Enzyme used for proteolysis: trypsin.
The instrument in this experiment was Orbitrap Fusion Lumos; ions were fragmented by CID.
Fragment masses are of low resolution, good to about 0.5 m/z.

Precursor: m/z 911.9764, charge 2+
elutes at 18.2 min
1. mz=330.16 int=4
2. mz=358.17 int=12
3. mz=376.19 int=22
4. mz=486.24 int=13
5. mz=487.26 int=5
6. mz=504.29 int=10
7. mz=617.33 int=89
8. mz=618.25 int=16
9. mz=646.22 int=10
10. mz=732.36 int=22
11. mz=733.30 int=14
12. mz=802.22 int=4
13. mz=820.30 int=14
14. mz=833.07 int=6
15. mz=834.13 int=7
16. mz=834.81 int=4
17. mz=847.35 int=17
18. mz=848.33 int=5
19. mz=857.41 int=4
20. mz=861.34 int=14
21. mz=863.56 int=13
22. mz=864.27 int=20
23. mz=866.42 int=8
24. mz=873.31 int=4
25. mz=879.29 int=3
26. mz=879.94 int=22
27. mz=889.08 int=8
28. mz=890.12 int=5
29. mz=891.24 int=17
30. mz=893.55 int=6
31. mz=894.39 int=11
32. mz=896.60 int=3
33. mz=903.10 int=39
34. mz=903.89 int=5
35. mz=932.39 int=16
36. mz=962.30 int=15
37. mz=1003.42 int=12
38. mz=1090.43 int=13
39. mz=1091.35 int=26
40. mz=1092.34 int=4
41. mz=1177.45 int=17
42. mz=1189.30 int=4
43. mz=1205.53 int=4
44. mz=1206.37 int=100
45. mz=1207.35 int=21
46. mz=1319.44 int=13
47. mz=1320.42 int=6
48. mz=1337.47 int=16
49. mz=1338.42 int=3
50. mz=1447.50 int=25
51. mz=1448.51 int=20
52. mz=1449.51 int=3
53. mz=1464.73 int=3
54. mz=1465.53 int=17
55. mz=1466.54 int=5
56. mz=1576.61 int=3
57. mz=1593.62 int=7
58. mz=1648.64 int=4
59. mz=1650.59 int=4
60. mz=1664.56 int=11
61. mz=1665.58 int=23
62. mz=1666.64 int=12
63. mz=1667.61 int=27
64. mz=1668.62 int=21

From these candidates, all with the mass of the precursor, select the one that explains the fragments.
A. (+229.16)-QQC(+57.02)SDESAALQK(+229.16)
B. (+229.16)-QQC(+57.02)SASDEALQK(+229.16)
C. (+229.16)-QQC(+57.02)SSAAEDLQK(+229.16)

Option C: (+229.16)-QQC(+57.02)SSAAEDLQK(+229.16).

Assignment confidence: near certain
Matched peaks: a1 (330.16) | b1 or y1-H2O (358.17) | y1 (376.19) | b2 (486.24) | y2 (504.29) | y3 (617.33) | b3 (646.22) | y4 (732.36) | b5-H2O (802.22) | b5 (820.30) | y5 (861.34) | b6-H2O (873.31) | b6 (891.24) | prec-H2O 2+ (903.10) | y6 (932.39) | b7 (962.30) | y7 (1003.42) | y8 (1090.43) | b8 (1091.35) | b8 isotope (1092.34) | y9 (1177.45) | b9-NH3 (1189.30) | b9 (1206.37) | b9 isotope (1207.35) | b10 (1319.44) | y10 (1337.47) | y10 isotope (1338.42) | b11 (1447.50) | y11 (1465.53) | y11 isotope (1466.54)